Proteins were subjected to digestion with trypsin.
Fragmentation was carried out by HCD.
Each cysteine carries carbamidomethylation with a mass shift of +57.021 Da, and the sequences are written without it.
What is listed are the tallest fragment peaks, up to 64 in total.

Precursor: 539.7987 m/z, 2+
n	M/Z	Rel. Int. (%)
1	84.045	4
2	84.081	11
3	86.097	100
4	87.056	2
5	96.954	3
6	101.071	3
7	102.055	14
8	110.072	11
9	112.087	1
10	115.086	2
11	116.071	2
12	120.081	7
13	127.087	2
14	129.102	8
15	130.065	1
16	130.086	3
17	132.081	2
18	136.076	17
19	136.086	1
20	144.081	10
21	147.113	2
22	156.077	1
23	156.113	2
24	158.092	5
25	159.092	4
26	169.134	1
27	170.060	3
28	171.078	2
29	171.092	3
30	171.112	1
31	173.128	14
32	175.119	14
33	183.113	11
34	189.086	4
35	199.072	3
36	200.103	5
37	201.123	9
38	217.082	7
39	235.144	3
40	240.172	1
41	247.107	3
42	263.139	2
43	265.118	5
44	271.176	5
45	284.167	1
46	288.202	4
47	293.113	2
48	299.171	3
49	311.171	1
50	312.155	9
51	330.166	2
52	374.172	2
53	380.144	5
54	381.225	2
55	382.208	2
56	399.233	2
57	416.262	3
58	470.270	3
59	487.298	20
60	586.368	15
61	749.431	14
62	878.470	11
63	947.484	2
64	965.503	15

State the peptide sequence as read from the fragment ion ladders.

Given a precursor m/z of 539.7987 and a charge of 2+, the neutral mass equals 1077.583 Da.

y series, read from the C-terminus, beginning at water plus a proton (19.018):
y1 175.119: +156.101 = R
y2 288.202: +113.083 = L/I
y3 416.262: +128.060 = Q
y4 487.298: +71.036 = A
y5 586.368: +99.070 = V
y6 749.431: +163.063 = Y
y7 878.470: +129.039 = E
y8 965.503: +87.033 = S
Subtract the last y ion from the whole peptide (MH+): 113.09 = L/I

We read the b series from the N-terminus, starting from a proton (1.007):
b2 201.123: +200.116 = possibly L/I + S, or T + V
b3 330.166: +129.043 = E

Calculated mass 1077.582 Da; matched peptide ISEYVAQLR. The steps do not tell L from I, so the letters chosen there are not shown by the ladders.

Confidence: high
Marked peaks: Imm-E-H2O (84.045); Imm-L/I (86.097); Imm-Q (101.071); Imm-E (102.055); Imm-R-NH3 (112.087); Imm-Y (136.076); y1-NH3+ (158.092); int(VA) (171.112); a2+ (173.128); y1+ (175.119); b2-H2O+ (183.113); int(SE-CO) (189.086); int(SE-H2O) (199.072); int(AQ) (200.103); b2+ (201.123); int(SE) (217.082); int(YV-CO) (235.144); int(YV) (263.139); int(EY-CO) (265.118); y2-NH3+ (271.176); y2+ (288.202); int(EY) (293.113); int(VAQ) (299.171); b3-H2O+ (312.155); b3+ (330.166); int(SEY) (380.144); y3-NH3+ (399.233); y3+ (416.262); y4-NH3+ (470.270); y4+ (487.298); y5+ (586.368); y6+ (749.431); y7+ (878.470); y8+ (965.503)